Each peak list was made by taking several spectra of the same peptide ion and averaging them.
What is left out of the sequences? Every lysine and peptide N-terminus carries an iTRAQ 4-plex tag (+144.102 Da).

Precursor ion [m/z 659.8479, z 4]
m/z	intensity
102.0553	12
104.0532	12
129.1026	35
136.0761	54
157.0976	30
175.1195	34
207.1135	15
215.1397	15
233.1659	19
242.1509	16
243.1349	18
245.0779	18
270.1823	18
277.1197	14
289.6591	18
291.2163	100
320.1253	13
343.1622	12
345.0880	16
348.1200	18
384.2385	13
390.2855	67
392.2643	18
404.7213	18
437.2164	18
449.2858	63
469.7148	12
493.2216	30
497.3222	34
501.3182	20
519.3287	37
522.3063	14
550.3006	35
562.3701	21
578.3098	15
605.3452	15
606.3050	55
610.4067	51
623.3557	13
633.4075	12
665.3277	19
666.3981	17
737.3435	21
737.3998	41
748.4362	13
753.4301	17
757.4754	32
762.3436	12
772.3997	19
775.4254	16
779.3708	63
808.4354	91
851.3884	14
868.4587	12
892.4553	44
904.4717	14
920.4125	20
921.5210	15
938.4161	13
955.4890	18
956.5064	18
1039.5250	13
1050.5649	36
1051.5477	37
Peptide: ITYTNAIEILQNYSDSFEVK, 0.99
PTMs: only the fixed ones; Monoisotopic mass: 2635.3625 Da; Share of listed intensity explained: 36%
Annotated peaks:
102.0553	12	imm(E)
104.0532	12	?
129.1026	35	?
136.0761	54	imm(Y)
157.0976	30	?
175.1195	34	?
207.1135	15	?
215.1397	15	?
233.1659	19	?
242.1509	16	?
243.1349	18	?
245.0779	18	?
270.1823	18	?
277.1197	14	?
289.6591	18	?
291.2163	100	y1
320.1253	13	?
343.1622	12	?
345.0880	16	?
348.1200	18	?
384.2385	13	?
390.2855	67	y2
392.2643	18	?
404.7213	18	?
437.2164	18	?
449.2858	63	?
469.7148	12	?
493.2216	30	?
497.3222	34	?
501.3182	20	y3-H2O
519.3287	37	y3
522.3063	14	b3
550.3006	35	?
562.3701	21	?
578.3098	15	?
605.3452	15	b4-H2O
606.3050	55	?
610.4067	51	?
623.3557	13	b4
633.4075	12	?
665.3277	19	?
666.3981	17	y4
737.3435	21	?
737.3998	41	b5
748.4362	13	?
753.4301	17	y5
757.4754	32	?
762.3436	12	?
772.3997	19	?
775.4254	16	?
779.3708	63	?
808.4354	91	b6
851.3884	14	?
868.4587	12	y6
892.4553	44	?
904.4717	14	?
920.4125	20	?
921.5210	15	b7
938.4161	13	?
955.4890	18	y7
956.5064	18	y7 iso1
1039.5250	13	?
1050.5649	36	b8
1051.5477	37	?

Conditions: The sample was obtained from Plasmodium falciparum. How were the ions fragmented? By HCD.